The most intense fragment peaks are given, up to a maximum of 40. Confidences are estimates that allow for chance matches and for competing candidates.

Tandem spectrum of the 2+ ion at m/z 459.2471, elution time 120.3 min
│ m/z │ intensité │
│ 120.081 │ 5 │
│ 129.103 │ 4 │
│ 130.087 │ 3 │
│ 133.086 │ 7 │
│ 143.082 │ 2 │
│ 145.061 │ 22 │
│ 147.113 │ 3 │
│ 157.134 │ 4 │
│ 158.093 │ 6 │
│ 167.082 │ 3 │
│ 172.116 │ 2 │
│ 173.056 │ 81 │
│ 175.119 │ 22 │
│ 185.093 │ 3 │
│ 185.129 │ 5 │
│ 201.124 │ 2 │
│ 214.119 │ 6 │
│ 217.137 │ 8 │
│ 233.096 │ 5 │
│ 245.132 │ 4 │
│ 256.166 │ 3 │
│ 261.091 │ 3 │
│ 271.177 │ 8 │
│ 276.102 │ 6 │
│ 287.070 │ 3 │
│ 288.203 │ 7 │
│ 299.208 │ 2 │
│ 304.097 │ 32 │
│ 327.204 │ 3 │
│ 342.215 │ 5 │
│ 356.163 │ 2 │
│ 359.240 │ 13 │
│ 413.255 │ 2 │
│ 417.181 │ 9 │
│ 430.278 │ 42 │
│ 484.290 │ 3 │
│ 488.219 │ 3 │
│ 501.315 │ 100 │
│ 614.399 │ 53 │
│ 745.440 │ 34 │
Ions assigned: y1 (175.119); y2 (288.203); y3 (359.240); y4 (430.278); y5 (501.315); y6 (614.399); y7 (745.440); b1 (173.056); b2 (304.097); b3 (417.181); b4 (488.219); y1-NH3 (158.093); y2-NH3 (271.177); y3-NH3 (342.215); y4-NH3 (413.255); y5-NH3 (484.290); a1 (145.061); a2 (276.102); internal AA (143.082); internal LA-CO (157.134); internal LA (185.129); internal AAA (214.119); internal ML-CO (217.137); internal ML (245.132); internal LAA (256.166); internal LAAA (327.204)
Leading candidate: [Carbamyl]-EMLAAALR
Assignment confidence: 0.99
PTMs: carbamylation on the N-terminus
Error: -0.4 ppm
Bond coverage: 7 of 7
Source protein: Transcription elongation factor A protein 1 (TCEA1, P23193)
Taxon: Homo sapiens
Precursor neutral mass: 916.480 Da

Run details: The sample was prepared from Homo sapiens. The sample: run type: fraction series; strain: HEK293; material: cells; dose: 250 µg peptide; fraction: 02. For digestion, trypsin was used. The peptide ions were fragmented by HCD.